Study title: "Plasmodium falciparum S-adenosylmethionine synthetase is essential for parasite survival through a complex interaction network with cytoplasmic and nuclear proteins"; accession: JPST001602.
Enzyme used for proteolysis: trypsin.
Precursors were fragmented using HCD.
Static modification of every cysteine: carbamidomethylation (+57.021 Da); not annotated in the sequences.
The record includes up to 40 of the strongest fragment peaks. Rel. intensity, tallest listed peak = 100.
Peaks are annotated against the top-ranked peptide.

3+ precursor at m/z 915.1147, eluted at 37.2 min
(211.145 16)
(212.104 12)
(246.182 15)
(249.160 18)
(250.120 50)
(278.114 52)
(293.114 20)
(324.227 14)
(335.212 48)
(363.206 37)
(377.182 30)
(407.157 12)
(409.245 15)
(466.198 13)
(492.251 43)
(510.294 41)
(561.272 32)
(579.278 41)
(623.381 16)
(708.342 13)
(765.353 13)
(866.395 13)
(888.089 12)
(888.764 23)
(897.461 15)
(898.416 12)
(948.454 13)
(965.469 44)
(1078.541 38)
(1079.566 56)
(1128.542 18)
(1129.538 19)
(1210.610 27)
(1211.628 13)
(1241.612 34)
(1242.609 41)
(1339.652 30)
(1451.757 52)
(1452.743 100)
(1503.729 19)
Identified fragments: y(2) +VK 246.182; y(3) +Y 409.245; y(4) +T 510.294; y(5) +I 623.381; y(9) 1079.566; y(10) +M 1210.610; y(11) +E 1339.652; y(18)++ 1128.542; b(6) 765.353; b(7) +T 866.395; b(8) +V 965.469; b(9) +L 1078.541; b(10) +Y 1241.612; int(EYN) 407.157; b(10) isotope 1242.609
Ranking:
1. TKEEYNTVLYYEMNNDIITYVK (near certain, 99%)
Modifications: none; Chemical formula: C124H187N27O41S; Calculated mass: 2742.3098 Da; Error: +4.5 ppm; Intensity explained: 37%; Cleavages seen: 13 of 21; Measured neutral mass: 2742.322 Da; Order not fixed by the main ion series: T1-E4, Y5-N6, N14-I17, V21-K22